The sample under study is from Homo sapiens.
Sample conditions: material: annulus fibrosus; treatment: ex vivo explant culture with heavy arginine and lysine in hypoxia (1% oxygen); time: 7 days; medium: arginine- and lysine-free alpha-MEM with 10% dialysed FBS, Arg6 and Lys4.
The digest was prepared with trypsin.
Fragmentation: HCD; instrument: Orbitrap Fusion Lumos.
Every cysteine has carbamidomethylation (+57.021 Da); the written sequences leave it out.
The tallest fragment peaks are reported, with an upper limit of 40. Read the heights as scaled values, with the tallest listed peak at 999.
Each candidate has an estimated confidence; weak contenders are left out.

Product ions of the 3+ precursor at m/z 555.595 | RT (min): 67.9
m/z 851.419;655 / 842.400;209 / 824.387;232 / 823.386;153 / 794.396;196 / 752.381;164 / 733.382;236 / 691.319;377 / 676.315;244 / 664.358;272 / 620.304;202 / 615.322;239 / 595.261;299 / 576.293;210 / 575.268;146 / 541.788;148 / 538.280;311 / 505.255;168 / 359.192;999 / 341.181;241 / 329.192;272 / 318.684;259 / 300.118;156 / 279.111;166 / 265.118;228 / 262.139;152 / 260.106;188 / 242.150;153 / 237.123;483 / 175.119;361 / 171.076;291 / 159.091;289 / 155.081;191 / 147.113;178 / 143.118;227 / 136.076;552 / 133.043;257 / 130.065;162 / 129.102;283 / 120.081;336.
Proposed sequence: ELRPWCFTTDPN(+0.98)K (prob. 99%)
Modifications: deamidation on N12 | Calculated monoisotopic mass: 1663.7664 Da | Measured neutral mass: 1663.763 Da | Stretches of unproven order: E1-C6, T9-D10
Matched peaks:
* 120.081 = immonium F
* 129.102 = y1-H2O
* 133.043 = immonium C(cam)
* 147.113 = y1
* 159.091 = immonium W
* 262.139 = y2
* 341.181 = y3-H2O
* 359.192 = y3
* 575.268 = y5
* 664.358 = b5-H2O
* 676.315 = y6
* 823.386 = y7
* 824.387 = b6-H2O
* 842.400 = b6